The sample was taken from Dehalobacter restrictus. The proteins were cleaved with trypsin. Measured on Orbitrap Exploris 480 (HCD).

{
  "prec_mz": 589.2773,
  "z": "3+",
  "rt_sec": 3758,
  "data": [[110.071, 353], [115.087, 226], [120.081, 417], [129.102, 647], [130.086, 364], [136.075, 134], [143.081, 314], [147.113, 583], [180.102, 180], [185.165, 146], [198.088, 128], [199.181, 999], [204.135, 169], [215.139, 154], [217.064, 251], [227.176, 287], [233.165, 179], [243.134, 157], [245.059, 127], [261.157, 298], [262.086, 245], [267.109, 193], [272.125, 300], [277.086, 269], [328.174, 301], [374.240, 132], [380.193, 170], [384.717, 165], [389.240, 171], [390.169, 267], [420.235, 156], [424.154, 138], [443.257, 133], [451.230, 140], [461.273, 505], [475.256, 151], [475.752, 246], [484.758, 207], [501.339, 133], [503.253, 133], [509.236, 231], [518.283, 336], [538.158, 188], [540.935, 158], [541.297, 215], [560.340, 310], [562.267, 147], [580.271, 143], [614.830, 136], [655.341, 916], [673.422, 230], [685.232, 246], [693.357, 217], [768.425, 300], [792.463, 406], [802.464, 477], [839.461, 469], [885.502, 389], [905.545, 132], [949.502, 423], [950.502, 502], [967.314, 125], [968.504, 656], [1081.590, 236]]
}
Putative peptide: M(+15.99)NM(+15.99)EFIEAIHELEK, 0.50 or M(+15.99)NM(+15.99)EFIEALHELEK, 0.50
The sequence fits with Ile and with Leu.
Observed mass: 1764.810 Da
Marked peaks under the best match: 110.071 -> immonium H; 120.081 -> immonium F; 129.102 -> y1-H2O; 130.086 -> y1-NH3; 147.113 -> y1; 198.088 -> b2-CH4SO; 215.139 -> int IE-CO; 243.134 -> int IE; 245.059 -> b2-NH3; 262.086 -> b2; 267.109 -> int HE; 277.086 -> int M(+15.99)E; 328.174 -> y5^2; 380.193 -> int IHE; 384.717 -> y6^2; 389.240 -> y3; 420.235 -> y7^2; 424.154 -> int M(+15.99)EF; 451.230 -> int EAIH; 475.752 -> y8-H2O^2; 484.758 -> y8^2; 509.236 -> int HELE; 518.283 -> y4; 538.158 -> b4; 541.297 -> y9^2; 614.830 -> y10^2; 655.341 -> y5; 685.232 -> b5; 768.425 -> y6; 839.461 -> y7; 950.502 -> y8-H2O; 968.504 -> y8; 1081.590 -> y9
Another precursor seems to contribute: LLM(+15.99)ELVSLNK [z=2] - 227.176 -> b2; 261.157 -> y2; 374.240 -> y3; 461.273 -> y4; 503.253 -> b4; 560.340 -> y5; 673.422 -> y6; 802.464 -> y7; 949.502 -> y8